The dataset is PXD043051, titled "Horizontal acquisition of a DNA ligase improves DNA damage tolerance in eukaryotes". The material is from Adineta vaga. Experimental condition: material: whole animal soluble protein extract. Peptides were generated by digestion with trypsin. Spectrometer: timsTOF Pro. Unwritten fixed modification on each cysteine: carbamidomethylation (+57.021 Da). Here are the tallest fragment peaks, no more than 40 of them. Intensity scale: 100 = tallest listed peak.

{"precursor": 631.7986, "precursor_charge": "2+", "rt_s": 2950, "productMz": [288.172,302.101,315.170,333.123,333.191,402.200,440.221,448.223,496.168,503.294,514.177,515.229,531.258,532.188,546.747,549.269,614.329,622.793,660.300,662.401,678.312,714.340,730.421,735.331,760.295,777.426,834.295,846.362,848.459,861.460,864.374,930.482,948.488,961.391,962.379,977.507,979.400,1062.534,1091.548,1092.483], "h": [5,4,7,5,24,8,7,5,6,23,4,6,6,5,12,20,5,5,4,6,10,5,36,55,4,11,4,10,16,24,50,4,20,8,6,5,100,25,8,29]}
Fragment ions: internal DEG (302.10), y(2) (333.19), y(3) (448.22), y(4)-H2O (531.26), y(9)++ (546.75), y(4) (549.27), precursor-H2O++ (622.79), y(5)-H2O (660.30), y(5) (678.31), b(7) (714.34), y(6) (735.33), y(7)-H2O (846.36), y(7) (864.37), y(8)-H2O (961.39), y(8)-NH3 (962.38), y(8) (979.40), y(9) (1092.48)
Likeliest peptide: GLIDEGETDWK
Confidence: firm
Modified residues: none
Chemical formula: C55H83N13O21
Calculated mass: 1261.5826 Da
Mass error: +0.0 ppm
Matched intensity: 59%
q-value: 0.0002
Observed mass: 1261.583 Da
Residues the ladder does not order: G1-L2, W10-K11